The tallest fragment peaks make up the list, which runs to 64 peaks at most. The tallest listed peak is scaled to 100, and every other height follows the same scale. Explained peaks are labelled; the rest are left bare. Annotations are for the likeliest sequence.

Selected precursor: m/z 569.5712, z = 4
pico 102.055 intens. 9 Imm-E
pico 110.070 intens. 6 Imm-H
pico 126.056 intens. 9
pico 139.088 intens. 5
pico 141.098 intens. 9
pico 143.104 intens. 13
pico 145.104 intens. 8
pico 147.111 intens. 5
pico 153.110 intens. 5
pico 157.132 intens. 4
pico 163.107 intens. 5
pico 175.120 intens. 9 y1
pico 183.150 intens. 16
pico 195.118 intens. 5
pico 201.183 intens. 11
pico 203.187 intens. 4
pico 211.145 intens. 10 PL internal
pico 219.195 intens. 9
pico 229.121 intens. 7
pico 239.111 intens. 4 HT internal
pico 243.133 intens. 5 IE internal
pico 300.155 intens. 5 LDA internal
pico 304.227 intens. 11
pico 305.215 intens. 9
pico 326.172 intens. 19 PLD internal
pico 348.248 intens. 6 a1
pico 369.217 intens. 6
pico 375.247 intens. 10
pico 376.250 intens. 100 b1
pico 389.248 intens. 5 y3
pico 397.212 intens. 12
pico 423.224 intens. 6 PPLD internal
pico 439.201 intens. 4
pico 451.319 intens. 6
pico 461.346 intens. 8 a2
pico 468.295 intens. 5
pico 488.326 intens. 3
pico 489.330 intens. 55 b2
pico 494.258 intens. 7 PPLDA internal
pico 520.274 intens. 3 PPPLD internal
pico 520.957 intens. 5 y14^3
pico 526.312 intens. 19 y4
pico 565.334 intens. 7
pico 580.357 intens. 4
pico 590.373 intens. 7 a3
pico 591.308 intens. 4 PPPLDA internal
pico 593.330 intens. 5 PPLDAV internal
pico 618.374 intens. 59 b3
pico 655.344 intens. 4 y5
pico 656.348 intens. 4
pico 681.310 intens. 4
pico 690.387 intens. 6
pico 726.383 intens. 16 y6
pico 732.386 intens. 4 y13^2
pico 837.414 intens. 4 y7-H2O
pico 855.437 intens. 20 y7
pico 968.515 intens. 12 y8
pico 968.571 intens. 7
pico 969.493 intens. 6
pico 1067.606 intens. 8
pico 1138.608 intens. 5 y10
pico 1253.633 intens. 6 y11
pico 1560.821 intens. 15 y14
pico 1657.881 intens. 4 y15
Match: [iTRAQ8plex]-AIEPPPLDAVIEAEHTLR, very strong
Formula: C95[13C]7H167N26[15N]O31; Precursor error: +1.3 ppm; Backbone bonds with an ion: 14 of 17; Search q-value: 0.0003; Organism: Homo sapiens

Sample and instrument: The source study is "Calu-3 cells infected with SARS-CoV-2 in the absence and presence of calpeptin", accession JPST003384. Material from Homo sapiens was analysed. The sample: strain: Calu-3; material: cells. Proteins were cut into peptides with trypsin. Which instrument? TripleTOF 5600.